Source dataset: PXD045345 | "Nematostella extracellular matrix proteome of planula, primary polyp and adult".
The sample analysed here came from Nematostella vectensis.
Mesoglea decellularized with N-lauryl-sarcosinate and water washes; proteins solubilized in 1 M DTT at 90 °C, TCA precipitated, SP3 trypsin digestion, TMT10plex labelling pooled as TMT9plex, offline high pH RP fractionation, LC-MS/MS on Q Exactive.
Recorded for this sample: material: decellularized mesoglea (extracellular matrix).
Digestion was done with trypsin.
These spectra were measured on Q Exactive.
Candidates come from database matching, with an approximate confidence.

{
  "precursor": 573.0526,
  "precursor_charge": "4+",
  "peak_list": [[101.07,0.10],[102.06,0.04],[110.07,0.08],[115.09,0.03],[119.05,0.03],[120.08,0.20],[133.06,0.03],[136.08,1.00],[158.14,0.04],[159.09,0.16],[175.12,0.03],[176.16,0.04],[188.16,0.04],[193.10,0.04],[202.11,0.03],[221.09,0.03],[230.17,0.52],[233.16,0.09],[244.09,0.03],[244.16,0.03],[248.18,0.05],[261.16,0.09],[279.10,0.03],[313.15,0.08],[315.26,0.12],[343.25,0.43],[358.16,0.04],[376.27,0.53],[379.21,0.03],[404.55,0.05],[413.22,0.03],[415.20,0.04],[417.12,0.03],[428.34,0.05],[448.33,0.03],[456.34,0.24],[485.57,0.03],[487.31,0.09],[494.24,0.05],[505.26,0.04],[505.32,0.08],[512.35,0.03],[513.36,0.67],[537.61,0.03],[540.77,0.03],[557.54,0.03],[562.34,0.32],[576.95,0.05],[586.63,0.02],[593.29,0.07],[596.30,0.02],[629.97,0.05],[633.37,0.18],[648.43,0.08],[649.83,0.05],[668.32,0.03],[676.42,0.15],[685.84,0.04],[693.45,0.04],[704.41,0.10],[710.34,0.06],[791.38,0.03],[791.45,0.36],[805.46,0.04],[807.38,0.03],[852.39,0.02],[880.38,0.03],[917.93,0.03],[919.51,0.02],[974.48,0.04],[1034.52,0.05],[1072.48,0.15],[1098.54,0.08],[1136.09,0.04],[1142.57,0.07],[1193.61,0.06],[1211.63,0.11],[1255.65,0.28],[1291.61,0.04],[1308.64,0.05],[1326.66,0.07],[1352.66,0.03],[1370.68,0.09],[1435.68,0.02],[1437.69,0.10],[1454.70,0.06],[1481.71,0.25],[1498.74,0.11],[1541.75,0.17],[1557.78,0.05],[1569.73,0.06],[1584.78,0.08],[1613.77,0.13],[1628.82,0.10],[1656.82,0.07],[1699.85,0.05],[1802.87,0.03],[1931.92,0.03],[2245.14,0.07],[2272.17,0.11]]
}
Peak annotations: none made
ID: unknown